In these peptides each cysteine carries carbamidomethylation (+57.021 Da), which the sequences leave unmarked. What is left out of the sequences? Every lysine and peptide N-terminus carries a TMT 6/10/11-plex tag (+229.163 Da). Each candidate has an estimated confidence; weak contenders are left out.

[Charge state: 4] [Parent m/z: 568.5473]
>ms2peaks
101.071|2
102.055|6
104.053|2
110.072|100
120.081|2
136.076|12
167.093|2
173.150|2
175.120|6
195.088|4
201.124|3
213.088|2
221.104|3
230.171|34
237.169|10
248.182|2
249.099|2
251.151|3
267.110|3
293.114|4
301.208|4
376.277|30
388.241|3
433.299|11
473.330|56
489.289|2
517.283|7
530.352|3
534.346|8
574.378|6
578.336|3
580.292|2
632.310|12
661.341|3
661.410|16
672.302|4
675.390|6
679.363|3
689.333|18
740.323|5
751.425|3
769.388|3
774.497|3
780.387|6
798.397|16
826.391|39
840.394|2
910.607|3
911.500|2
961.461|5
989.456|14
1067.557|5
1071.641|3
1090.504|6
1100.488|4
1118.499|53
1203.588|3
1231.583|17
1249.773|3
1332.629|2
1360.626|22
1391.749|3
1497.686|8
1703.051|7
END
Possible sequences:
* ASEN(deam)GHYELEHLSTPK | 99%
Monoisotopic mass: 2270.1585 Da
Mass error: +0.7 ppm
Intensity explained: 84%
Backbone bonds with an ion: 15 of 15
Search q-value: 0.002
Protein: Snurportin-1 (SNUPN, O95149)
Protein positions: 328-343
Neutral mass: 2270.160 Da
Order not shown by the fragments: none
Peak labels: 102.06 is immonium E, 110.07 is immonium H, 136.08 is immonium Y, 167.09 is internal GH-28, 195.09 is internal GH, 201.12 is internal LS, 230.17 is tag ion, 237.17 is y2^2, 249.10 is internal EH-18, 251.15 is internal HL, 267.11 is internal EH, 293.11 is internal YE, 301.21 is b1, 376.28 is y1, 388.24 is b2, 473.33 is y2, 489.29 is a3, 517.28 is b3, 574.38 is y3, 632.31 is b4, 661.34 is a5, 661.41 is y4, 672.30 is b5-17, 689.33 is b5, 774.50 is y5, 798.40 is a6, 826.39 is b6, 840.39 is b13-18^2, 961.46 is a7, 989.46 is b7, 1090.50 is a8, 1100.49 is b8-18, 1118.50 is b8, 1203.59 is a9, 1231.58 is b9, 1332.63 is a10, 1360.63 is b10, 1497.69 is b11

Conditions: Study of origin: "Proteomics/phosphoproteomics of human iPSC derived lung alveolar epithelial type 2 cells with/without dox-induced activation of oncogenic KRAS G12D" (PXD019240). The sample material stems from Homo sapiens. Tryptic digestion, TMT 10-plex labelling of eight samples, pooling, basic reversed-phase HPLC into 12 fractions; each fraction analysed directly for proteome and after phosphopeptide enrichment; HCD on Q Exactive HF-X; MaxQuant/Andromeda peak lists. Recorded for this sample: strain: iPSC line with NKX2-1 GFP and SFTPC tdTomato reporters; material: iPSC-derived alveolar epithelial type 2 cells; genotype: doxycycline-inducible KRAS G12D in AAVS1; extract: whole proteome; tmt mix: doxycycline vs vehicle. The peptides result from digestion with trypsin. Data acquired on Q Exactive HF-X. Fragment peaks have been charge-reduced to 1+ wherever their charge could be determined.